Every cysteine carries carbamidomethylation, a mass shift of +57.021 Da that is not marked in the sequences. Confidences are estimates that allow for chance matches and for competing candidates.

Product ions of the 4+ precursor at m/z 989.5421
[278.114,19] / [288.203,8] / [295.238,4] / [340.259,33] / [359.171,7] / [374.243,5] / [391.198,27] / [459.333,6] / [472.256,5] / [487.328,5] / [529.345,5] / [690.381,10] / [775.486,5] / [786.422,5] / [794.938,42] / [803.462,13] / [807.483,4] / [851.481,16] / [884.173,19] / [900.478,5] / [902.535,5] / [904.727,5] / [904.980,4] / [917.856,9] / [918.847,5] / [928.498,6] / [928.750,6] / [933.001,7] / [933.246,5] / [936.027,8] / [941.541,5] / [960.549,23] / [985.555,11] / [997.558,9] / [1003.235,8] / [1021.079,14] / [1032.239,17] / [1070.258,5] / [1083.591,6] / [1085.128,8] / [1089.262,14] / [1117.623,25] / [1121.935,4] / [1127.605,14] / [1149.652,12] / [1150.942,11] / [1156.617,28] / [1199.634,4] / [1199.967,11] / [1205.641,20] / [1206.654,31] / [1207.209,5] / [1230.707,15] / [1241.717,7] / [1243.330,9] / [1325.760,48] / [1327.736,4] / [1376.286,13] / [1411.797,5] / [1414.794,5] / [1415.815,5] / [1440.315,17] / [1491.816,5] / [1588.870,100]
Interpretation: LLLFSDGNSQGATPAAIEKAVQEAQRAGIEIFVVVVGR picked at isotope +1 0.85
Formula: C176H289N49O54; Theoretical neutral mass: 3953.1374 Da; Share of listed intensity explained: 46%; Backbone bonds with an ion: 21 of 37; Protein match: Collagen alpha-1(VI) chain (COL6A1, P12109); Protein positions: 939-976; Neutral mass: 3954.139 Da (M+1 peak); Order not shown by the fragments: P14-A15, A16-I17, Q22-E23, A24-I31, F32-V33, V34-R38
Assignments:
340.259 b(3)
374.243 LLF internal
459.333 a(4)
487.328 b(4)
529.345 y(5)
775.486 y(7)
807.483 y(15)^2+
884.173 y(25)^3+
917.856 y(26)^3+
936.027 y(17)^2+
941.541 y(27)^3+
960.549 y(28)^3+
985.555 y(18)^2+
1003.235 y(29)^3+
1021.079 y(19)^2+
1032.239 y(30)^3+
1070.258 y(31)^3+
1085.128 y(20)^2+
1089.262 y(32)^3+
1127.605 y(33)^3+
1149.652 y(21)^2+
1156.617 y(34)^3+
1205.641 y(35)^3+
1241.717 y(23)^2+
1243.330 y(36)^3+
1325.760 y(25)^2+
1376.286 y(26)^2+
1411.797 y(27)^2+
1440.315 y(28)^2+

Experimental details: The biological material was derived from Homo sapiens. Sample details: material: lung tissue; clinical group: lung adenocarcinoma tumor; method: nanoLC-MS/MS, Q Exactive Plus, data-dependent, label-free. Digestion of the proteins employed trypsin. Peptides were fragmented with HCD.